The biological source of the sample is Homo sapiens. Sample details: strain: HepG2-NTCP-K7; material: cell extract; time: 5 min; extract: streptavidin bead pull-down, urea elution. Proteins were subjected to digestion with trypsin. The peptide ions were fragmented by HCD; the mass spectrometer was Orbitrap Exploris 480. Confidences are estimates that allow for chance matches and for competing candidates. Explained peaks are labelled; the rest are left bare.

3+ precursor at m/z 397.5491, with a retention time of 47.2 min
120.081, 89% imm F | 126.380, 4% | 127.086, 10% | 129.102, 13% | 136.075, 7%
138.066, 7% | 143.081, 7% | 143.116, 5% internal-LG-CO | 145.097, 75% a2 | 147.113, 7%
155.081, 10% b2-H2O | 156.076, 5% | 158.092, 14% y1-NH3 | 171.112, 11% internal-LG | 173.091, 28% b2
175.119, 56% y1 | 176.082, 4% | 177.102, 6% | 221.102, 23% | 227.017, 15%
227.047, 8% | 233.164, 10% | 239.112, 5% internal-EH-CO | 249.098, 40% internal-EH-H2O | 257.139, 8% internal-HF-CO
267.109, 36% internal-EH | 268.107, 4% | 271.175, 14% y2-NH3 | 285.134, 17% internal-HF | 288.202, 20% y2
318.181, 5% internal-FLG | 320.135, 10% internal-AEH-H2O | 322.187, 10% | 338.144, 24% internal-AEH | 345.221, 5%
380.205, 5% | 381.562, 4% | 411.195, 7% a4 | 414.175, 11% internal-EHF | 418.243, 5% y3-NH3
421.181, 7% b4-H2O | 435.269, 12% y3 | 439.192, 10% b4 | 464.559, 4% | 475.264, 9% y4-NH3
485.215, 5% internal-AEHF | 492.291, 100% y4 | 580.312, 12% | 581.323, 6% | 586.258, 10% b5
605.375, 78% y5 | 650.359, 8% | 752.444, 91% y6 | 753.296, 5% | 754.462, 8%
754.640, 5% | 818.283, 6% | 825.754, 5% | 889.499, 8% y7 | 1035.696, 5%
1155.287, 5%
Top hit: TAEHFLGFLR, almost certain
Mods: none
Molecular formula: C56H83N15O14
Error: +0.9 ppm
Matched intensity: 79%
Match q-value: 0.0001
Source protein: General transcription and DNA repair factor IIH helicase subunit XPD (ERCC2, P18074)
Location: 325-334
Protein's organism: Homo sapiens